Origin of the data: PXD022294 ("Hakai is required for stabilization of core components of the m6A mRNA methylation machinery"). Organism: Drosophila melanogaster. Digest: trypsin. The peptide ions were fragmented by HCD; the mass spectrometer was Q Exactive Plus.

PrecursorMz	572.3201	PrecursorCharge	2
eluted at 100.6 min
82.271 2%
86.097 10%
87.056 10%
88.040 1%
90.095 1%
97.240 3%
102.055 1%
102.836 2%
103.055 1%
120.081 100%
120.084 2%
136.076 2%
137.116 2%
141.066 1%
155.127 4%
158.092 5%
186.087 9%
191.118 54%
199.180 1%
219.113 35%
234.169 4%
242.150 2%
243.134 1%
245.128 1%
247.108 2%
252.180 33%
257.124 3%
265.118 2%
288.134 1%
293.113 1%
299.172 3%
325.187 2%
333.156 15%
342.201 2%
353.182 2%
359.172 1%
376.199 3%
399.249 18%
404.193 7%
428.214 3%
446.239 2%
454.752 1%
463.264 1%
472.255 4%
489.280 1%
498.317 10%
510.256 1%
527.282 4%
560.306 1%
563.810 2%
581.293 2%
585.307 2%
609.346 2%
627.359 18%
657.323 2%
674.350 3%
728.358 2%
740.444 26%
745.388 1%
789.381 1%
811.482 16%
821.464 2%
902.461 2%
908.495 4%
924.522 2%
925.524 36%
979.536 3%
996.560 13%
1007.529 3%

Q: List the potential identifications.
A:
#1 FANALEVFPK(+8) | 99%

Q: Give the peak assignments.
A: 155.127: y1, 252.180: y2, 399.249: y3, 498.317: y4, 627.359: y5, 740.444: y6, 811.482: y7, 925.524: y8, 463.264: y8²⁺, 996.560: y9, 219.113: b2, 333.156: b3, 404.193: b4, 745.388: b7, 137.116: y1-H2O, 234.169: y2-H2O, 609.346: y5-H2O, 908.495: y8-NH3, 454.752: y8-NH3²⁺, 979.536: y9-NH3, 728.358: b7-NH3, 191.118: a2, 376.199: a4, 563.810: precursor-NH3²⁺, 158.092: internal AN-CO, 186.087: internal AN, 243.134: internal LE, 245.128: internal FP, 257.124: internal ANA, 299.172: internal NAL, 342.201: internal LEV, 428.214: internal NALE, 86.097: immonium L/I, 87.056: immonium N, 102.055: immonium E, 120.081: immonium F

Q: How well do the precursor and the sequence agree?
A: The mass error is +3.6 ppm, as the calculated m/z is 572.3180.

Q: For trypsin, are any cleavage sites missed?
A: It has none.

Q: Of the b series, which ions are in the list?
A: b2, b3, b4 and b7.

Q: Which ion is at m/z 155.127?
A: At m/z 155.127 the ion is y1, which denotes the last residue (K), charge 1+.